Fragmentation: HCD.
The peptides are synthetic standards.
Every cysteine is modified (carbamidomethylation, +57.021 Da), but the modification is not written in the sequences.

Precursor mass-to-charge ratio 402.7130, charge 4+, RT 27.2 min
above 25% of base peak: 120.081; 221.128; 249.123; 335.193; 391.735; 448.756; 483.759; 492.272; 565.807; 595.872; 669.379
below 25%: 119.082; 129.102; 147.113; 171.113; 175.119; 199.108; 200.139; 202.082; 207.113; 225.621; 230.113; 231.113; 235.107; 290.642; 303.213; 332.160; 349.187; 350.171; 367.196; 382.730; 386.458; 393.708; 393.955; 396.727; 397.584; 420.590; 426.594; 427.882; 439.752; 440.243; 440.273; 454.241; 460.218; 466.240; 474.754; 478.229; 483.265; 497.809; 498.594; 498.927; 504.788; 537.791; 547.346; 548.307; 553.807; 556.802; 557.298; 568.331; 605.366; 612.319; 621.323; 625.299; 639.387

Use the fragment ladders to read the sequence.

In neutral form, the 4+ precursor at m/z 402.7130 has a mass of 1606.823 Da.

The y series is read from the C-terminus and starts from water plus a proton (19.018):
y1 175.119: +156.101 = R
y2 303.213: +128.094 = K
y3 440.273: +137.060 = H
y4 568.331: +128.058 = Q
y5 669.379: +101.048 = T
Delta mass, final y ion to intact peptide (MH+): 938.45 = residues left unassigned

Beginning at a proton (1.007), read the b ions from the N-terminus:
b2 249.123: +248.116 = tentatively F + T, order unknown
b3 350.171: +101.048 = T
b4 478.229: +128.058 = Q
b5 625.299: +147.070 = F

Given the precursor mass, the b ion at 625.299 and the y ion at 669.379 break bonds that are 314.16 apart: tentatively K + W, order unknown

Together the steps give <248.116>TQF<314.16>TQHKR, with each open stretch written as its mass.

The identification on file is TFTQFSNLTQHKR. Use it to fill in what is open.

248.116 = TF (calculated 248.116)
314.16 = SNL (calculated 314.159)
Peptide mass: 1606.822 Da (calculated).

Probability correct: 99%
Peaks accounted for: Imm-F = 120.081, y1 = 175.119, SN internal = 202.082, FS-CO internal = 207.113, a2 = 221.128, TQ internal = 230.113, b2-H2O = 231.113, FS internal = 235.107, b2 = 249.123, y2 = 303.213, b3-H2O = 332.160, y5++ = 335.193, b3 = 350.171, y6-H2O++ = 382.730, y6++ = 391.735, y7-H2O++ = 439.752, y7-NH3++ = 440.243, y3 = 440.273, y7++ = 448.756, b4-H2O = 460.218, b4 = 478.229, y8-H2O++ = 483.265, y8-NH3++ = 483.759, y8++ = 492.272, y9-H2O++ = 556.802, y9-NH3++ = 557.298, y9++ = 565.807, y4 = 568.331, y10-NH3++ = 621.323, b5 = 625.299, y5 = 669.379